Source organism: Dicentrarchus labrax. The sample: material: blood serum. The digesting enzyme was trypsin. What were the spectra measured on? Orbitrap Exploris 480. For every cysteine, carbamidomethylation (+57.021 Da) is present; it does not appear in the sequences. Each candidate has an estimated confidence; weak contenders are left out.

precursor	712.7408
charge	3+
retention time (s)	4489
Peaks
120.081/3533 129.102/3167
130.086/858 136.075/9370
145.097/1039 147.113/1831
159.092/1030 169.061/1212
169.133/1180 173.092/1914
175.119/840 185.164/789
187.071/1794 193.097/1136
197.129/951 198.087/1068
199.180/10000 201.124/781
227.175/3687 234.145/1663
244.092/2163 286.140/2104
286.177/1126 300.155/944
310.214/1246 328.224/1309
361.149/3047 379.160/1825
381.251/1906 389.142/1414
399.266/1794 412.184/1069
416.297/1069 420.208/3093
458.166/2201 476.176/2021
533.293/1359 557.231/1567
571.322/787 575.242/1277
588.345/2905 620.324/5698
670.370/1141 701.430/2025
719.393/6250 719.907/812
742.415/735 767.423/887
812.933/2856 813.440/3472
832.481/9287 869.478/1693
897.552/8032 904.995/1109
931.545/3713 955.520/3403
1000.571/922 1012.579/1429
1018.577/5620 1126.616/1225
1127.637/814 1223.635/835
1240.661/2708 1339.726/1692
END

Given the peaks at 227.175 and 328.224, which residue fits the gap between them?
gap=101.049; residue=threonine (T); residue mass=101.048

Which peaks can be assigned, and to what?
- 129.10: y(1)-H2O
- 130.09: y(1)-NH3
- 147.11: y(1)
- 199.18: a(2)
- 227.18: b(2)
- 286.14: int. GEV
- 286.18: int. ITA
- 300.16: int. IGE
- 310.21: b(3)-H2O
- 328.22: b(3)
- 381.25: b(4)-H2O
- 416.30: y(3)
- 571.32: y(5)-NH3
- 588.35: y(5)
- 670.37: y(12)^2
- 701.43: y(6)
- 719.91: y(13)^2
- 812.93: y(15)^2
- 813.44: y(15)^2+i
- 869.48: y(16)^2
- 897.55: y(8)
- 905.00: y(17)^2
- 955.52: y(18)^2
- 1012.58: y(9)
- 1126.62: y(10)
- 1223.64: y(11)-NH3
- 1240.66: y(11)
- 1339.73: y(12)

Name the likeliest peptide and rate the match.
LITAIGEVVNNDPVIGDRLK
How sure: very high
Likely co-fragmented peptide: EGGYSVIVSIGESK (2+, m/z 712.87): b(2) 187.07, y(2) 234.15, b(3) 244.09, y(4) 420.21, y(5) 533.29, y(6) 620.32, y(7) 719.39, y(8) 832.48, y(9) 931.55, y(10) 1018.58